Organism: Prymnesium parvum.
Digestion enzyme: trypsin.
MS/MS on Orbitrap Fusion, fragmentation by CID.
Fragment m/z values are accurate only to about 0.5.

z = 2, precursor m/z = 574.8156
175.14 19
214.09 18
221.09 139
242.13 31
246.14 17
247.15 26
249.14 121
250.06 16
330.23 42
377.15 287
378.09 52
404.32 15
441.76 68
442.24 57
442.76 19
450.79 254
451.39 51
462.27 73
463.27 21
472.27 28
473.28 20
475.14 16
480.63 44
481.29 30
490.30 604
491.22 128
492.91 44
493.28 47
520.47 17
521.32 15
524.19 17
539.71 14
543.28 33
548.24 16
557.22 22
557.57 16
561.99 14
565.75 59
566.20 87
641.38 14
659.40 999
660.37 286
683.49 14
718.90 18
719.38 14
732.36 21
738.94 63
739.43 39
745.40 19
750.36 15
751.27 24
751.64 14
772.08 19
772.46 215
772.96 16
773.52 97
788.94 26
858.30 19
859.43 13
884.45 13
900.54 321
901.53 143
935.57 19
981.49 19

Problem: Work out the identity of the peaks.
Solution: 659.40 = y7, 772.46 = y8, 900.54 = y9, 450.79 = y9^2, 249.14 = b2, 377.15 = b3, 490.30 = b4, 441.76 = y9-H2O^2, 472.27 = b4-H2O, 221.09 = a2, 462.27 = a4, 565.75 = precursor-H2O^2, 378.09 = b3 13C, 491.22 = b4 13C, 660.37 = y7 13C, 901.53 = y9 13C

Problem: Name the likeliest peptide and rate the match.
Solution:
1. TFQIPSAGTVK (prob. 99%)